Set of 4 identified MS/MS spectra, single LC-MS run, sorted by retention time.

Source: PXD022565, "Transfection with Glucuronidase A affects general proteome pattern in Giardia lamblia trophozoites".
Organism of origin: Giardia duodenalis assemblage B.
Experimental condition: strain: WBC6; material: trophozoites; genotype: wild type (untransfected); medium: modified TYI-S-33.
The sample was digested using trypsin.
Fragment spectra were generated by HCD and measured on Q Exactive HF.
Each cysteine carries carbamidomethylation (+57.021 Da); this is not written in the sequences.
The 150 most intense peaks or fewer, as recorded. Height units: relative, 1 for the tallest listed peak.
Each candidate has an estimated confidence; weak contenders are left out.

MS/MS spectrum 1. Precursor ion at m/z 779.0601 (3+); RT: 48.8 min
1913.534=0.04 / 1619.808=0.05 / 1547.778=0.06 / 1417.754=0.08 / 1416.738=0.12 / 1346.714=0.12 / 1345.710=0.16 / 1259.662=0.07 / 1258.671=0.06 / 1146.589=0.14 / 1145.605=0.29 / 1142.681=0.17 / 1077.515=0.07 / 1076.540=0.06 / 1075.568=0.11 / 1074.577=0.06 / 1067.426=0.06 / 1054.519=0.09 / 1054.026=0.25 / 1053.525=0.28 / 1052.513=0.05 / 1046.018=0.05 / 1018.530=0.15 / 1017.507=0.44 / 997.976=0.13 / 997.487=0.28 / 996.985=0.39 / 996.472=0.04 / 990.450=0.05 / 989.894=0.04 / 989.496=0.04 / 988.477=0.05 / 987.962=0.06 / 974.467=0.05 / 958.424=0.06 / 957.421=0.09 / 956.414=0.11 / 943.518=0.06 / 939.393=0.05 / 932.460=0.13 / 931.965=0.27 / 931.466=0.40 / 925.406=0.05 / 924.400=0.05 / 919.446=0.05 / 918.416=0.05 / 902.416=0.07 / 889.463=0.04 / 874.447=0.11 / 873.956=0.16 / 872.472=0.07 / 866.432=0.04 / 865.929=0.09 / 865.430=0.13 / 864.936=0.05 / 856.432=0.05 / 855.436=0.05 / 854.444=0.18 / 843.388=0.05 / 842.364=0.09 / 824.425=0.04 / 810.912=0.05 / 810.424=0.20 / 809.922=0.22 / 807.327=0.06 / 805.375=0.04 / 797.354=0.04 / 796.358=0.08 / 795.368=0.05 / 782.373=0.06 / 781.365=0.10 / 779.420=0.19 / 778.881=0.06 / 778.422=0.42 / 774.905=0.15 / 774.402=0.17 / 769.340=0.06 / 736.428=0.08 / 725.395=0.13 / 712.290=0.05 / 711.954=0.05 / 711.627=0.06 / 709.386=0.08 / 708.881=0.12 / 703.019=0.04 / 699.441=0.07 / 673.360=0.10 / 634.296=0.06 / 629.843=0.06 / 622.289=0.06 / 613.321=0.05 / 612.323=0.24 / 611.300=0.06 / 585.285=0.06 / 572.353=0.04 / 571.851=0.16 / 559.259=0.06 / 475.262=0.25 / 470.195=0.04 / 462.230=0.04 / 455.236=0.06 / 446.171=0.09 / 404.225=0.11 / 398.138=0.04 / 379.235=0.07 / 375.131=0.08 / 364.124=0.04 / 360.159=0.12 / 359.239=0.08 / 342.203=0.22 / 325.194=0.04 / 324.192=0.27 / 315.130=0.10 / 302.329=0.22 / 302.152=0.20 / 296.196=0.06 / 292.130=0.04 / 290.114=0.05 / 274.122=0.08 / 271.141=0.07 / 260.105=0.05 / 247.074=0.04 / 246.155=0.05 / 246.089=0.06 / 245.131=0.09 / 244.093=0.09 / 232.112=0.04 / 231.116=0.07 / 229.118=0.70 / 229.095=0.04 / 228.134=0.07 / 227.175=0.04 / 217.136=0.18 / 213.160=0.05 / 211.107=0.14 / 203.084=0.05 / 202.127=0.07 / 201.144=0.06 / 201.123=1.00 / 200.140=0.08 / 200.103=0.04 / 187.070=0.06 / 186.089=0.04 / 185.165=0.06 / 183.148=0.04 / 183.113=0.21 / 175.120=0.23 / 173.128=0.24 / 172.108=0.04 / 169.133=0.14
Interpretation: EVLMDQAMASLKYELHATGAR selected as M+1
Chance of being right: 99%
Explained intensity: 60%
Fragment matches:
* 201.12 = a2
* 229.12 = b2
* 1017.51 = y9
* 931.47 = y17²⁺
* 996.99 = y18²⁺
* 1145.61 = y10
* 997.49 = y18²⁺+i
* 1053.53 = y19²⁺
* 931.97 = y17²⁺+i
* 324.19 = b3-H2O
* 475.26 = y5
* 1054.03 = y19²⁺+i
* 612.32 = y6
* 175.12 = y1
* 809.92 = y15²⁺
* 342.20 = b3
* 810.42 = y15²⁺+i
* 217.14 = internal LM-CO
* 854.44 = y8
* 774.40 = y14²⁺
* 1345.71 = y12
* 873.96 = y16²⁺
* 774.91 = y14²⁺+i
* 211.11 = b2-H2O
* 932.46 = y17²⁺+2i
* 725.40 = y7
* 865.43 = y16-NH3²⁺
* 360.16 = internal LMD
* 708.88 = y13²⁺
* 1416.74 = y13
* 1346.71 = y12+i
* 404.23 = y4
* 315.13 = internal DQA
* 673.36 = y12²⁺
* 244.09 = internal DQ
* 1054.52 = y19²⁺+2i
* 245.13 = internal LM
* 446.17 = internal MDQA
* 865.93 = y16-NH3²⁺+i
* 274.12 = internal AMA
* 375.13 = internal MDQ
* 709.39 = y13²⁺+i
* 202.13 = a2+i
* 185.17 = internal VL-CO
* 1547.78 = y14
* 1258.67 = y11
* 769.34 = b7-H2O
* 987.96 = y18-H2O²⁺
* 455.24 = b4-H2O
* 629.84 = y11²⁺
* 864.94 = y16-H2O²⁺
* 613.32 = y6+i
* 246.16 = y2
* 988.48 = y18-NH3²⁺
* 918.42 = b8
* 203.08 = internal AM
* 213.16 = internal VL
* 290.11 = internal MAS
* 247.07 = internal MD
* 866.43 = y16-NH3²⁺+2i
* 805.38 = b14²⁺
* 325.19 = b3-H2O+i
* 172.11 = internal QA-CO
* 200.10 = internal QA

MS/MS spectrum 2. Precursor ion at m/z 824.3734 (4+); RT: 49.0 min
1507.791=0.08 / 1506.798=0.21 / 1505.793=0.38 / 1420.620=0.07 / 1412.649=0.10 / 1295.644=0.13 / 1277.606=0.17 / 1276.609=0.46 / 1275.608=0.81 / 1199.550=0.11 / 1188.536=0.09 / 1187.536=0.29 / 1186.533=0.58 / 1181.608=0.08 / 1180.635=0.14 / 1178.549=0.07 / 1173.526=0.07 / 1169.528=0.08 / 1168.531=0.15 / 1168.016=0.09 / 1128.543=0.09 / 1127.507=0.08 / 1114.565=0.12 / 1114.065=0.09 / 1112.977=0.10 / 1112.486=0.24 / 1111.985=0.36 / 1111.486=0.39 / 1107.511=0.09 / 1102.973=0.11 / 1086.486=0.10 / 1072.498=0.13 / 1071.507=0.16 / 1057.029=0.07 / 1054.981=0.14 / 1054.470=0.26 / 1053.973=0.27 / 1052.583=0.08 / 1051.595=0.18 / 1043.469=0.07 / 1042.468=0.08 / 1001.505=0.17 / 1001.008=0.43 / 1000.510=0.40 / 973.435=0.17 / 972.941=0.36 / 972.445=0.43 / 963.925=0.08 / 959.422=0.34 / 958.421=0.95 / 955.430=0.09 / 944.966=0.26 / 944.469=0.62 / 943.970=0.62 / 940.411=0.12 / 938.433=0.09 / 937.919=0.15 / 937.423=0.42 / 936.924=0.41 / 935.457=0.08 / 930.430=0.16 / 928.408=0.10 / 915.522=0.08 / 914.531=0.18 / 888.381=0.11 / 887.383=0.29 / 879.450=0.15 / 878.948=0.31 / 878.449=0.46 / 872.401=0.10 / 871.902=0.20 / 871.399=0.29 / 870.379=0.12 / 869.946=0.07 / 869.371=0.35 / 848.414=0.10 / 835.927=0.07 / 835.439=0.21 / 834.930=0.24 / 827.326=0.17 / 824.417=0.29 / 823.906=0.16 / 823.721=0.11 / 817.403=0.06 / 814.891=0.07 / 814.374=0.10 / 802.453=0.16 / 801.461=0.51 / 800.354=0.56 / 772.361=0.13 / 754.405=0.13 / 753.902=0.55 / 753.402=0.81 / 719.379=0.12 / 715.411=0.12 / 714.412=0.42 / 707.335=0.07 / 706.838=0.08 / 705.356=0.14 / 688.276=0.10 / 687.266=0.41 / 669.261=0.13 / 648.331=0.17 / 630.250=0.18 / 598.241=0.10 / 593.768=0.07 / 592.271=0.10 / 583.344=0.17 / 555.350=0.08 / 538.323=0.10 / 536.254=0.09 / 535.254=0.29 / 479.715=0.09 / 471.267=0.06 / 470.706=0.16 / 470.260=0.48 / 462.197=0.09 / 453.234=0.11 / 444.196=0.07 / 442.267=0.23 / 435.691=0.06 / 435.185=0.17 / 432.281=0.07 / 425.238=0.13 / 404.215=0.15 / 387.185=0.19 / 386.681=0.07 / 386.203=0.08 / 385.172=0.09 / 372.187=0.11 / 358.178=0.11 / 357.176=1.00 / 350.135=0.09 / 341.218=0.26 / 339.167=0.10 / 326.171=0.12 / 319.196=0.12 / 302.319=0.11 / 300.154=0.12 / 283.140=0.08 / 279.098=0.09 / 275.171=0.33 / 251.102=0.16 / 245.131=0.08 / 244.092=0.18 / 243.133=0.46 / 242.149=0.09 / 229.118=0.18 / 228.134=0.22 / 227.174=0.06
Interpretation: ERDNDGLSALDYAMNNTHPACVEAIMEAGK selected as M+2
Chance of being right: 99%
Explained intensity: 48%
Fragment matches:
* 958.42 = b9
* 1275.61 = y12
* 1186.53 = b11
* 800.35 = b7
* 1276.61 = y12+i
* 972.45 = y18²⁺
* 937.42 = y17²⁺+i
* 936.92 = y17²⁺
* 687.27 = b6
* 1111.49 = y20²⁺
* 972.94 = y18²⁺+i
* 1111.99 = y20²⁺+i
* 869.37 = b8-H2O
* 959.42 = b9+i
* 275.17 = y3
* 535.25 = y5
* 887.38 = b8
* 871.40 = y16²⁺
* 1187.54 = b11+i
* 1053.97 = y19²⁺
* 1054.47 = y19²⁺+i
* 1112.49 = y20²⁺+2i
* 871.90 = y16²⁺+i
* 387.19 = y4-NH3
* 229.12 = internal LD
* 630.25 = b5
* 435.19 = b8-H2O²⁺
* 973.44 = y18²⁺+2i
* 1277.61 = y12+2i
* 648.33 = y6
* 251.10 = internal DY-CO
* 1071.51 = b10
* 470.71 = b9-H2O²⁺
* 930.43 = a9
* 937.92 = y17²⁺+2i
* 1168.53 = b11-H2O
* 404.22 = y4
* 772.36 = a7
* 669.26 = b6-H2O
* 719.38 = y7
* 300.15 = internal ALD
* 940.41 = b9-H2O
* 870.38 = b8-H2O+i
* 1102.97 = y20-NH3²⁺
* 888.38 = b8+i
* 814.37 = y15²⁺
* 1412.65 = y13
* 928.41 = y17-NH3²⁺
* 848.41 = y8
* 872.40 = y16²⁺+2i
* 350.14 = internal DYA
* 536.25 = y5+i
* 279.10 = internal DY
* 1168.02 = y21²⁺
* 1107.51 = y10
* 1188.54 = b11+2i
* 479.72 = b9²⁺
* 245.13 = internal IM
* 963.93 = y18-NH3²⁺
* 386.20 = y4-H2O
* 706.84 = y13²⁺
* 1169.53 = b11-H2O+i
* 1178.55 = y11
* 593.77 = b11²⁺
* 1420.62 = b13
* 444.20 = b8²⁺
* 707.34 = y13²⁺+i
* 435.69 = b8-H2O²⁺+i

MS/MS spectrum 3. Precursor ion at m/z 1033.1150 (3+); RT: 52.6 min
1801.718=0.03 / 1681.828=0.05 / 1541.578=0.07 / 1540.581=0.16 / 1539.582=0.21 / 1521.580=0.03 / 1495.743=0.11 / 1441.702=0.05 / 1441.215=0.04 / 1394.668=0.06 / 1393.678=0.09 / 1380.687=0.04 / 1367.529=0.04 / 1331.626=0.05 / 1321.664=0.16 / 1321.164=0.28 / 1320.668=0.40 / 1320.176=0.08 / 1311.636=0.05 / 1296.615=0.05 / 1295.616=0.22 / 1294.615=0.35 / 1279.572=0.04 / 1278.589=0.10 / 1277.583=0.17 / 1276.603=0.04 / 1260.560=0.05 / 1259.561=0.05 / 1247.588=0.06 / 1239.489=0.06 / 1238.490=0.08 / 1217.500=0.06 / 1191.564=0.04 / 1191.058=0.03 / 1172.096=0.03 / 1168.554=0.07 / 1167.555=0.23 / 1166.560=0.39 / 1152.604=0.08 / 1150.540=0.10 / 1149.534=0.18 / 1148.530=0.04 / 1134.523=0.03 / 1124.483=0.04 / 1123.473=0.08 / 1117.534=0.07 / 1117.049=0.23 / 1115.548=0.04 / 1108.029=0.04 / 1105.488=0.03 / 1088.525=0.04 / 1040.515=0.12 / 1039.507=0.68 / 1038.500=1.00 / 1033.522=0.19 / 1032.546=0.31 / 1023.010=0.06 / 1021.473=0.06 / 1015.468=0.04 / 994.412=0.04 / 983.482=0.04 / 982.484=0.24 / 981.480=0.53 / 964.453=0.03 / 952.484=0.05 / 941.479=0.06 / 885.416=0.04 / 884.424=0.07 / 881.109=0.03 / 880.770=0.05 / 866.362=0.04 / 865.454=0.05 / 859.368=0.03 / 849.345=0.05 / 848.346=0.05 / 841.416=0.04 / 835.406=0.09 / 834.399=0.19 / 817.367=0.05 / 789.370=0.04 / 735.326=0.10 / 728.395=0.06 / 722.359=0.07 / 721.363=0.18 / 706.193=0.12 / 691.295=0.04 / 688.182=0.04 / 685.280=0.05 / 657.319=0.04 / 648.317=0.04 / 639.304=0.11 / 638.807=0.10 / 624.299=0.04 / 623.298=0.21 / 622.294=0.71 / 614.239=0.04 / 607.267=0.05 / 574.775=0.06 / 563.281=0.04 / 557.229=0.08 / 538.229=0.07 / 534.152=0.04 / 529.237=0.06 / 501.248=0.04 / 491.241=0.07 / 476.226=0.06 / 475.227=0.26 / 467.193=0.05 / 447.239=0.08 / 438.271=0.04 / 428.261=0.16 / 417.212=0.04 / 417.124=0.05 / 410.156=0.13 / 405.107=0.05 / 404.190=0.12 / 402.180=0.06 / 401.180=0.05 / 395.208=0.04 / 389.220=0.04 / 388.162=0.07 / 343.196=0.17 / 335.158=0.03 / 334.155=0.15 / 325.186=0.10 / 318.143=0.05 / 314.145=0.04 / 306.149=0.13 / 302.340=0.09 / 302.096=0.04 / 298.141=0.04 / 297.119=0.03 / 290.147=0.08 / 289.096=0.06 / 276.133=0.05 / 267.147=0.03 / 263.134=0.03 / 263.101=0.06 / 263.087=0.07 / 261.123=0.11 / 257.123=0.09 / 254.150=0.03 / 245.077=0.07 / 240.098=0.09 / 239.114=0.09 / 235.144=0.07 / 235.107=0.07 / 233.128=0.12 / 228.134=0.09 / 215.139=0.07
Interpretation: WFLCQVCEDEGDYVQQGPYVFANDR selected as M+2
Chance of being right: 99%
Explained intensity: 61%
Fragment matches:
* 1038.50 = y9
* 622.29 = y5
* 1039.51 = y9+i
* 981.48 = y8
* 1166.56 = y10
* 1294.62 = y11
* 475.23 = y4
* 982.48 = y8+i
* 1167.56 = y10+i
* 1295.62 = y11+i
* 1539.58 = b12
* 623.30 = y5+i
* 834.40 = b6
* 1149.53 = y10-NH3
* 721.36 = y6
* 1277.58 = y11-NH3
* 1540.58 = b12+i
* 334.16 = b2
* 1040.52 = y9+2i
* 233.13 = internal PY-CO
* 404.19 = y3
* 261.12 = internal PY
* 639.30 = y11-NH3²⁺
* 638.81 = y11-H2O²⁺
* 1150.54 = y10-NH3+i
* 1278.59 = y11-NH3+i
* 735.33 = b5
* 835.41 = b6+i
* 228.13 = internal QV
* 257.12 = internal QQ
* 1393.68 = y12
* 1238.49 = b9
* 1123.47 = b8
* 290.15 = y2
* 447.24 = b3
* 245.08 = internal ED
* 884.42 = y7
* 491.24 = y8²⁺
* 1541.58 = b12+2i
* 1168.55 = y10+2i
* 388.16 = internal CQV
* 574.78 = y10-H2O²⁺
* 289.10 = internal CQ
* 1021.47 = y9-NH3
* 402.18 = internal LCQ
* 1239.49 = b9+i
* 476.23 = y4+i
* 405.11 = internal CED
* 318.14 = internal GPY
* 417.12 = internal DEGD
* 817.37 = b6-NH3
* 1296.62 = y11+2i
* 607.27 = b4
* 302.10 = internal DEG
* 994.41 = b7
* 501.25 = internal LCQV
* 1148.53 = y10-H2O
* 534.15 = internal CEDE
* 314.15 = internal QQG
* 1276.60 = y11-H2O
* 1124.48 = b8+i
* 624.30 = y5+2i
* 1367.53 = b10
* 983.48 = y8+2i
* 417.21 = internal GPYV
* 335.16 = b2+i
* 1801.72 = b14
* 1521.58 = b12-H2O
* 964.45 = y8-NH3

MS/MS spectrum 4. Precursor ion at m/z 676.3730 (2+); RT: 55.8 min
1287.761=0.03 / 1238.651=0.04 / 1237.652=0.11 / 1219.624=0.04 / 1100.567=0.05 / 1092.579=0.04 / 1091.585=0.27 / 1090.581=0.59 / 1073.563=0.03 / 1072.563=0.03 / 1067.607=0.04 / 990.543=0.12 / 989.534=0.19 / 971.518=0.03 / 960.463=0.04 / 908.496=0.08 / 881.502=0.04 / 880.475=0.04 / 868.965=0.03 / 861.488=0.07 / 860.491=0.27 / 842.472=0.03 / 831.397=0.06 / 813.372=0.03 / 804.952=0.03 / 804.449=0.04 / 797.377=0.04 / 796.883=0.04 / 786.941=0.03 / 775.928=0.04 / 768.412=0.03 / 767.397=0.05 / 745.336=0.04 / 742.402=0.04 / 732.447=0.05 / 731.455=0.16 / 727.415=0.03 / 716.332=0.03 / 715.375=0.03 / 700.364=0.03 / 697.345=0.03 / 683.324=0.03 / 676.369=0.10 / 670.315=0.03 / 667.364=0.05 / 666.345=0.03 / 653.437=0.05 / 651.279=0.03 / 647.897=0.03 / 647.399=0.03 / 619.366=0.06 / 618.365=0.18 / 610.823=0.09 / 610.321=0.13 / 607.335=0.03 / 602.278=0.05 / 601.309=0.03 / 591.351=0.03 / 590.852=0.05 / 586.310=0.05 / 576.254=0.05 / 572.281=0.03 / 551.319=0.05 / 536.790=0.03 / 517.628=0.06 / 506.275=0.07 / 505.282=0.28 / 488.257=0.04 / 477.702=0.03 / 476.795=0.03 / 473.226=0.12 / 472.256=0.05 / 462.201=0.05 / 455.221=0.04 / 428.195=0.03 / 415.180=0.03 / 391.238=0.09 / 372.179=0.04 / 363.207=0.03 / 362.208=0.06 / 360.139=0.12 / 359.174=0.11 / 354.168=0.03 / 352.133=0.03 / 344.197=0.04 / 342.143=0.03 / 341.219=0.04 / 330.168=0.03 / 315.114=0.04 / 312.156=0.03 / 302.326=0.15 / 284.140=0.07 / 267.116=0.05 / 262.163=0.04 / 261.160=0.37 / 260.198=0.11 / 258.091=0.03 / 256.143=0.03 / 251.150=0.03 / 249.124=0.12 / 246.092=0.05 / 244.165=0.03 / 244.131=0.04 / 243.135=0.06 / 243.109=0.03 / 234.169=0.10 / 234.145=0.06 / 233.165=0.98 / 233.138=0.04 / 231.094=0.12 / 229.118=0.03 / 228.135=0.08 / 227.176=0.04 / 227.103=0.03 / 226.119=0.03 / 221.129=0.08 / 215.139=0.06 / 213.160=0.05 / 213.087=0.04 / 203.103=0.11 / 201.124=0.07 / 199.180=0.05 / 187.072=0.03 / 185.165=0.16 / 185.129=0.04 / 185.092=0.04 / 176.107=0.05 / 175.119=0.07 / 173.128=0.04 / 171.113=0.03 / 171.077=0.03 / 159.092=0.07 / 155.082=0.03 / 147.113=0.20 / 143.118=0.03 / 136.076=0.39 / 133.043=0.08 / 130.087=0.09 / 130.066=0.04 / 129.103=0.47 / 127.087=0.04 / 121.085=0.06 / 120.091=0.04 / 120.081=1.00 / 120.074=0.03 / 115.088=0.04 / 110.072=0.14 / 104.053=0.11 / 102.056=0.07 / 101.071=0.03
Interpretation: IFTEELINMLK selected as M+1
Chance of being right: 99%
Explained intensity: 62%
Fragment matches:
* 120.08 = Imm-F
* 233.17 = a2
* 1090.58 = y9
* 129.10 = y1-H2O
* 261.16 = b2
* 505.28 = y4
* 1091.59 = y9+i
* 860.49 = y7
* 147.11 = y1
* 989.53 = y8
* 618.37 = y5
* 731.46 = y6
* 610.32 = y10-H2O²⁺
* 473.23 = internal TEEL
* 360.14 = internal TEE
* 249.12 = internal FT
* 990.54 = y8+i
* 359.17 = internal INM
* 260.20 = y2
* 104.05 = Imm-M
* 1237.65 = y10
* 234.17 = a2+i
* 130.09 = y1-NH3
* 391.24 = y3
* 610.82 = y10-H2O²⁺+i
* 221.13 = internal FT-CO
* 228.14 = internal IN
* 102.06 = Imm-E
* 861.49 = y7+i
* 362.21 = b3
* 215.14 = internal EL-CO
* 619.37 = y5+i
* 121.09 = Imm-F+i
* 243.14 = internal EL
* 199.18 = internal LI-CO
* 602.28 = b5-H2O
* 246.09 = internal NM
* 667.36 = precursor-NH3²⁺
* 472.26 = internal LINM
* 1092.58 = y9+2i
* 262.16 = b2+i
* 488.26 = y4-NH3
* 227.18 = internal LI
* 341.22 = internal LIN
* 1238.65 = y10+i
* 372.18 = internal EEL
* 344.20 = b3-H2O
* 1073.56 = y9-NH3
* 1072.56 = y9-H2O
* 971.52 = y8-H2O
* 536.79 = y9-H2O²⁺
* 354.17 = internal EEL-H2O